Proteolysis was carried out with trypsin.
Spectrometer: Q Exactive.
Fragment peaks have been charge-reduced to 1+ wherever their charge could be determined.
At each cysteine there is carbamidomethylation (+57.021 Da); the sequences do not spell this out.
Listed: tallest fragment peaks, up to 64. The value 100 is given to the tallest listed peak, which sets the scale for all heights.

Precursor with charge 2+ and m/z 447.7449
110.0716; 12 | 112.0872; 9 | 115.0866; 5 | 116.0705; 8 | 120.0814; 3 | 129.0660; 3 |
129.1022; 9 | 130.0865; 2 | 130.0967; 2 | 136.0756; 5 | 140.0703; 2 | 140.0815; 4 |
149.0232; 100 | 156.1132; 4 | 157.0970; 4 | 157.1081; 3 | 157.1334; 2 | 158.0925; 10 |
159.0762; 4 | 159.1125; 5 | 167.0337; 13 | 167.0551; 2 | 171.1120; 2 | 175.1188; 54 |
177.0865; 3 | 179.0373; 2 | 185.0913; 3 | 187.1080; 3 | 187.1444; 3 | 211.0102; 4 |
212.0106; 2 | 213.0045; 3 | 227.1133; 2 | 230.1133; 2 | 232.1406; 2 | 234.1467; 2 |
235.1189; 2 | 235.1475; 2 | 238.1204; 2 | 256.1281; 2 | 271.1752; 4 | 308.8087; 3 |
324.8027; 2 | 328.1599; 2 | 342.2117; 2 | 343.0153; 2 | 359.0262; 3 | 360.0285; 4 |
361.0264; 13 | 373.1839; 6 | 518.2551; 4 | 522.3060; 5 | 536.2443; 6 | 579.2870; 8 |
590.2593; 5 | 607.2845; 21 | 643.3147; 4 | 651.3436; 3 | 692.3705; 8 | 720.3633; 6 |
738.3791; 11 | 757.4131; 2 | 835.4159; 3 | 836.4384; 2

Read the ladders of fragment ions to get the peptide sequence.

With a charge of 2+, the precursor at m/z 447.7449 amounts to 893.475 Da as a neutral molecule.

The y series goes from the C-terminus, and its starting value is water plus a proton (19.018):
y1 175.1188: +156.1010 = R
y 522.3060: +347.1872 = a stretch of undetermined residues
y 651.3436: +129.0376 = E
y 738.3791: +87.0355 = S
From the final y ion to the whole peptide (MH+): 156.10 = R

b ladder, starting at 1.007 for a proton, read from the N-terminus:
b 373.1839: +372.1766 = maybe W + W
b 536.2443: +163.0604 = Y
b 607.2845: +71.0402 = A
b 720.3633: +113.0788 = L/I
MH+ minus water minus the last b ion: 156.11 = R

Matched to RSEYAIR, 893.472 Da calc. Note that the steps do not separate L from I.

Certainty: 99%
Annotation: 175.1188 (y1), 522.3060 (y4), 651.3436 (y5), 738.3791 (y6), 373.1839 (b3), 536.2443 (b4), 607.2845 (b5), 720.3633 (b6), 157.1081 (y1-H2O), 158.0925 (y1-NH3), 271.1752 (y2-NH3), 342.2117 (y3-NH3), 227.1133 (b2-NH3), 590.2593 (b5-NH3), 579.2870 (a5), 692.3705 (a6), 112.0872 (Imm-R-NH3), 136.0756 (Imm-Y)